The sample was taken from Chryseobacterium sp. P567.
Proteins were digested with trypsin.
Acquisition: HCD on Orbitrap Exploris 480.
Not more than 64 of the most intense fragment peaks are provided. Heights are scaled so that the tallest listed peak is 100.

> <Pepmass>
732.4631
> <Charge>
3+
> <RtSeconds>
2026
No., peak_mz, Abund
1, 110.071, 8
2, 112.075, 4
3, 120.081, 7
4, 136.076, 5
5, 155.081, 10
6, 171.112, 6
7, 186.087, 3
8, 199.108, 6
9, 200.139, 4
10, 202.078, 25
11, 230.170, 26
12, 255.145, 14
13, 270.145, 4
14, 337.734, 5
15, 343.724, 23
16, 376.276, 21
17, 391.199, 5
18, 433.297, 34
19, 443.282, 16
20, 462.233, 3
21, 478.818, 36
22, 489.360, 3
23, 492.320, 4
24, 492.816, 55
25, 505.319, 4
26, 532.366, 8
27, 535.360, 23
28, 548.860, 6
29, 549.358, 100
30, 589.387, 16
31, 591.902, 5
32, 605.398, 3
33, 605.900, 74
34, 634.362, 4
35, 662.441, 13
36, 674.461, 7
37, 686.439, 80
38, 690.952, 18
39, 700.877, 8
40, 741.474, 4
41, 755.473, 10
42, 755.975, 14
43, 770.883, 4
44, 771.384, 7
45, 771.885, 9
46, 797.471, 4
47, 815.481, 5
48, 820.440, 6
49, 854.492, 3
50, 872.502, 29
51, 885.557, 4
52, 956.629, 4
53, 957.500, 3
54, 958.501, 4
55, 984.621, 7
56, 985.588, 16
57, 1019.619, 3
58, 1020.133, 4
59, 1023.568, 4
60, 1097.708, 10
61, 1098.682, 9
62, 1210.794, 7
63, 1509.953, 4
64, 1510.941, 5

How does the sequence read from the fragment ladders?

With m/z 732.4631 and charge 3+, the precursor has a neutral mass of 2194.367 Da.

For the y series, read from the C-terminus and start from water plus a proton (19.018):
y1 376.276: +357.258 = K(+229.16)
y2 433.297: +57.021 = G
y3 532.366: +99.069 = V
y4 589.387: +57.021 = G
y5 686.439: +97.052 = P
y6 815.481: +129.042 = E
y7 872.502: +57.021 = G
y8 985.588: +113.086 = L/I
Gap from the last y ion to MH+: 1209.79 = a gap, left open

b ladder from the N-terminus, baseline proton = 1.007:
b2 674.461: +673.454 = tentatively K(+229.16) + S, after taking off the terminal +229.16, order unknown
b4 885.557: +211.096 = tentatively N + P, order unknown
b5 984.621: +99.064 = V
b6 1097.708: +113.087 = L/I
b7 1210.794: +113.086 = L/I
b? 1509.953: +299.159 = tentatively L/I + W, order unknown

That gives <673.454><211.096>VLLLGEPGVGK[+229.1629]; these steps do not settle the rest. Mass does not tell L from I, so L stands for either.

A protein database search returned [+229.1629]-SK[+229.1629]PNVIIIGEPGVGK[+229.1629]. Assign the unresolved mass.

673.454 Da is [+229.1629]-SK[+229.1629], whose residues add up to 673.453.
211.096 Da is PN, whose residues add up to 211.096.
Calculated mass 2194.366 Da; observed 2194.367 Da.

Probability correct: 0.99
Peaks accounted for: b6 2+ = 549.358, y5 = 686.439, b7 2+ = 605.900, b5 2+ = 492.816, y2 = 433.297, y7 = 872.502, cleaved tag = 230.170, y5 2+ = 343.724, y1 = 376.276, b9 2+ = 690.952, y4 = 589.387, b4 2+ = 443.282, y8 = 985.588, b10 2+ M+1 = 755.975, b8 2+ = 662.441, b6 = 1097.708, b10 2+ = 755.473, int PG = 155.081, y3 = 532.366, b2 = 674.461, b5 = 984.621, b7 = 1210.794, int IG = 171.112, y6 = 815.481, b2 2+ = 337.734, b10 = 1509.953, y6-H2O = 797.471, b4 = 885.557, a5 = 956.629, y7-H2O = 854.492